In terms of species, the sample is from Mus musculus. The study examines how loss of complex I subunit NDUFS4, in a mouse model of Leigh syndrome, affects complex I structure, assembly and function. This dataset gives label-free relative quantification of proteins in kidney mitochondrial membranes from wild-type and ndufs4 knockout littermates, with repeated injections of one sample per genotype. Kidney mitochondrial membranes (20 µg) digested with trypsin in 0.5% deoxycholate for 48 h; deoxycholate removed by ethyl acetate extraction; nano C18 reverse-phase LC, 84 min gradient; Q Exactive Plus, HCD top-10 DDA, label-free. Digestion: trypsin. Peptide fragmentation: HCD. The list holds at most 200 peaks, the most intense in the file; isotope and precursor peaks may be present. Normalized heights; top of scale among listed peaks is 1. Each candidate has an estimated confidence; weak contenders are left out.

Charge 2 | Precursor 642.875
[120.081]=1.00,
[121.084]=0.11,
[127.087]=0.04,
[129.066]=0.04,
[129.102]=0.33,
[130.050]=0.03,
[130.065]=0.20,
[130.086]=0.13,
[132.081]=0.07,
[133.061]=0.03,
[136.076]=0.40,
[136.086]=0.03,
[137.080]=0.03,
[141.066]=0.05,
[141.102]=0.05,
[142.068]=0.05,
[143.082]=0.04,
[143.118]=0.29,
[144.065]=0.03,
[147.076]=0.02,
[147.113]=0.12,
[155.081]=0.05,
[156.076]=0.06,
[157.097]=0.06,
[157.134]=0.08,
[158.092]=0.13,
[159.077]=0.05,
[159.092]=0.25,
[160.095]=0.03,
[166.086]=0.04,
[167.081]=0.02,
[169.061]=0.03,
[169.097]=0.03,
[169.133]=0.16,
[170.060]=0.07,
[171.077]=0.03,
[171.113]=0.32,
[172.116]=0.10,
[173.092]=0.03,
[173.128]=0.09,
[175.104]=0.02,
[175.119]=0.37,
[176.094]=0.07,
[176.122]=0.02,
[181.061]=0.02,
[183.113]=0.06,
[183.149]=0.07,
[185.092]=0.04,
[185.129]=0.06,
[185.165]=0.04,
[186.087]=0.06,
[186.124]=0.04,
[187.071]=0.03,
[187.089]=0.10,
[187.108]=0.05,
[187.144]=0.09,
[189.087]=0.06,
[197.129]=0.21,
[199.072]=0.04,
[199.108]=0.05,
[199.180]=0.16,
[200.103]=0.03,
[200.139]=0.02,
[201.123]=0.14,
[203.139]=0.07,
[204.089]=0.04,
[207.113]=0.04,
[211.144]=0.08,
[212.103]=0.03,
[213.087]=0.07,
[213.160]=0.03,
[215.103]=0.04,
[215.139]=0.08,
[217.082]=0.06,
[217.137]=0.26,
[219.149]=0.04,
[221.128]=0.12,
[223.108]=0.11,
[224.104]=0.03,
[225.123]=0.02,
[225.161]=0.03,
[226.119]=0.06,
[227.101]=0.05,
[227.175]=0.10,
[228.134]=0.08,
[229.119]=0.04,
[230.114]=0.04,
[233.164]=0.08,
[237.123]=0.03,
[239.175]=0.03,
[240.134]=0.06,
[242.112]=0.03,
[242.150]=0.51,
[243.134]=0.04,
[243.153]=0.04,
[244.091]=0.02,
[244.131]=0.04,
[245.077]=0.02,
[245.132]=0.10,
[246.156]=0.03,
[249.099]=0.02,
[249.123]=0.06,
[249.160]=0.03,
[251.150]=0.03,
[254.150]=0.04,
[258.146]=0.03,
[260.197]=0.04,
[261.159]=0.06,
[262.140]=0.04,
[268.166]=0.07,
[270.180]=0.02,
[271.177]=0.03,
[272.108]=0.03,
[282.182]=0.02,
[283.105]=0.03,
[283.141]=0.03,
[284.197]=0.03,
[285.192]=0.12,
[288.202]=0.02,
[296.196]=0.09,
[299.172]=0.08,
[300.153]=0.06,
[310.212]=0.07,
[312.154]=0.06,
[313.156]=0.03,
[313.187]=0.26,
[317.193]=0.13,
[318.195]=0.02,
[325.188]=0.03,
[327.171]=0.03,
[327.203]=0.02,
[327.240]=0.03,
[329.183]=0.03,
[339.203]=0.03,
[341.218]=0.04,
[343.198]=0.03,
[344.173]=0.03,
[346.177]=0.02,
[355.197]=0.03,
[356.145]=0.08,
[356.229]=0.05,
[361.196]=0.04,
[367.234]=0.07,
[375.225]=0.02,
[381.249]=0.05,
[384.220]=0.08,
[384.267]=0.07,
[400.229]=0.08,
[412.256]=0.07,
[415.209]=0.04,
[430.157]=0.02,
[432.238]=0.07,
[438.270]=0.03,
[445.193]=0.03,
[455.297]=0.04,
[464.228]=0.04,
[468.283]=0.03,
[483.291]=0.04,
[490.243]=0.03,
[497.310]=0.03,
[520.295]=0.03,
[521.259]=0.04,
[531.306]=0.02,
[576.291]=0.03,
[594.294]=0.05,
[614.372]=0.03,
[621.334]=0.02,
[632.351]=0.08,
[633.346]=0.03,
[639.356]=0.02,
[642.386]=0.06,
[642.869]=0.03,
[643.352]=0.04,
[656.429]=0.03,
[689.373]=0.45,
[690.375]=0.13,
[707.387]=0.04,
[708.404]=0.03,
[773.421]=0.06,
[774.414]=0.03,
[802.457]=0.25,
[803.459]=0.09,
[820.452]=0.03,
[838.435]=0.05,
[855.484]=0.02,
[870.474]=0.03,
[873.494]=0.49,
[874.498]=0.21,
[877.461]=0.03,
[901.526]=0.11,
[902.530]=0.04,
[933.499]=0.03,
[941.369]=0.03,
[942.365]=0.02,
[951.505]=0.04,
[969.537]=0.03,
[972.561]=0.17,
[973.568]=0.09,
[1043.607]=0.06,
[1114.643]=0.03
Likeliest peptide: GLAAVALGTVAWR (very high)
Formula: C59H97N17O15
Calculated monoisotopic mass: 1283.7350 Da
Specificity: one end was not made by the enzyme
Fragment assignments: 175.12 is y1 | 361.20 is y2 | 432.24 is y3 | 531.31 is y4 | 632.35 is y5 | 689.37 is y6 | 802.46 is y7 | 873.49 is y8 | 972.56 is y9 | 1043.61 is y10 | 1114.64 is y11 | 171.11 is b2 | 242.15 is b3 | 313.19 is b4 | 412.26 is b5 | 483.29 is b6 | 158.09 is y1-17 | 344.17 is y2-17 | 415.21 is y3-17 | 855.48 is y8-18 | 143.12 is a2 | 285.19 is a4 | 455.30 is a6 | 240.13 is int GTV-18 | 258.15 is int GTV | 284.20 is int VAL | 329.18 is int GTVA | 341.22 is int VALG | 343.20 is int ALGT | 159.09 is imm. W | 160.10 is imm. W M+1 | 172.12 is b2 M+1 | 176.12 is y1 M+1 | 243.15 is b3 M+1 | 690.38 is y6 M+1 | 803.46 is y7 M+1 | 874.50 is y8 M+1 | 973.57 is y9 M+1